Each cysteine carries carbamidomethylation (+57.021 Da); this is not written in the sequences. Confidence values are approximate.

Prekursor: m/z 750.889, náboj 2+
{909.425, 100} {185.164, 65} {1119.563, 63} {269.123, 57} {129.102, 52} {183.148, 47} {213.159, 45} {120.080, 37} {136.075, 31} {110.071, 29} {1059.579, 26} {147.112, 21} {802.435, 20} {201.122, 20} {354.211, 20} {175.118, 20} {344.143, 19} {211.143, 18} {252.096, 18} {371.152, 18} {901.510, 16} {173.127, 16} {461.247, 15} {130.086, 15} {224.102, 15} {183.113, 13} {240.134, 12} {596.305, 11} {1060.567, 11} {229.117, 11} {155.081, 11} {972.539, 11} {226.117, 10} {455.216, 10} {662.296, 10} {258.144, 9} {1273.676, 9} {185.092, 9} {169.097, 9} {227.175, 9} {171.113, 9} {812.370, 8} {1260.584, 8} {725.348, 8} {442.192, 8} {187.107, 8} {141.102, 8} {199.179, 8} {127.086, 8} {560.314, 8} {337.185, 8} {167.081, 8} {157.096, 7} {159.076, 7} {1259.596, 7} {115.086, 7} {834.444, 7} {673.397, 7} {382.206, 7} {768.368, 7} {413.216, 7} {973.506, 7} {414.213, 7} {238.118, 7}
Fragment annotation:
y1 +K	147.112
y6	596.305
y7 +E	725.348
y8 +S	812.370
y9 +P	909.425
y9^2	455.216
y11 +PI	1119.563
b3 +NGP	269.123
b4 +L	382.206
y1-H2O	129.102
y1-NH3	130.086
b3-NH3	252.096
b5-H2O	461.247
a4	354.211
int(PSEG)	371.152
immonium F	120.080
Candidate: NGPLPIPSEGSGFTK
Match confidence: firm
PTMs: none | Chemical formula: C67H105N17O22 | Intensity explained: 40% | Bond coverage: 7 of 14 | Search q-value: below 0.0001 | Neutral mass: 1499.763 Da

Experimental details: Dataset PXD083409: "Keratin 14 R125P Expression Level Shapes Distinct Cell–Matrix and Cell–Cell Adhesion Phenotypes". Sample organism: Homo sapiens. Recorded for this sample: material: integrin adhesion complexes from keratinocytes; time: 72 h culture; extract: DTBP-crosslinked integrin adhesion complex isolation, in-gel trypsin digestion. The enzyme used for digestion was trypsin. Source instrument: Q Exactive HF.